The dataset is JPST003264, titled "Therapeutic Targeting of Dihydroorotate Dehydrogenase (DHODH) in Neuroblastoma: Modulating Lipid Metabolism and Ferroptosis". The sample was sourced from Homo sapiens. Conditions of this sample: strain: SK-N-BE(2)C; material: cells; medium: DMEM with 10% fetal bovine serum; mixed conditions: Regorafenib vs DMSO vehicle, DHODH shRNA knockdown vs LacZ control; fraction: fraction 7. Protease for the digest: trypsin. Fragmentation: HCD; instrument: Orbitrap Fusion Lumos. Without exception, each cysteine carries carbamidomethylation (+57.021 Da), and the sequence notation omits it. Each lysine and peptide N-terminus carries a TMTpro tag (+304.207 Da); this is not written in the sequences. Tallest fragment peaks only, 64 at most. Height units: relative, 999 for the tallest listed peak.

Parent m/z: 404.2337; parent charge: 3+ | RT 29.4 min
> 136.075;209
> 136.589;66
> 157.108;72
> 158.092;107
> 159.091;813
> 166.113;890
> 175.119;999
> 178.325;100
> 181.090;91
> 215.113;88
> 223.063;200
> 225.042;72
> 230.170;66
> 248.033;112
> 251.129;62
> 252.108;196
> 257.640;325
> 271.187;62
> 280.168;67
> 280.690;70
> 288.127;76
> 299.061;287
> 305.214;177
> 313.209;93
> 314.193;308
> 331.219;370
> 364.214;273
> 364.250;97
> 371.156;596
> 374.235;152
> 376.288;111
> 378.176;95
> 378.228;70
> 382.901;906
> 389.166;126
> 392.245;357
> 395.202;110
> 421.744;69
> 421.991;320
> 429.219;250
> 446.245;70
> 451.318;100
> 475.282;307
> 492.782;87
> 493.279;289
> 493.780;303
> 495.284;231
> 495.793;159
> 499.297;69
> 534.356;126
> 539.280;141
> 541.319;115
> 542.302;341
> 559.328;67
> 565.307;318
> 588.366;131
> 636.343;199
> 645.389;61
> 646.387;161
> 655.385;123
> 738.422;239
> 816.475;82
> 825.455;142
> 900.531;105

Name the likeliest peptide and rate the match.
- SM[Oxidation]IIDRR | secure, 99%

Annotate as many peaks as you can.
157.108  y1-H2O
158.092  y1-NH3
166.113  y2^2
175.119  y1
215.113  y3-NH3^2
280.168  y4^2
305.214  tag ion
313.209  y2-H2O
314.193  y2-NH3
331.219  y2
364.250  a1
382.901  prec-CH4SO^3
392.245  b1
429.219  y3-NH3
446.245  y3
475.282  b2-CH4SO
539.280  b2
541.319  y4-H2O
542.302  y4-NH3
559.328  y4
588.366  b3-CH4SO
655.385  y5-NH3
816.475  b5-CH4SO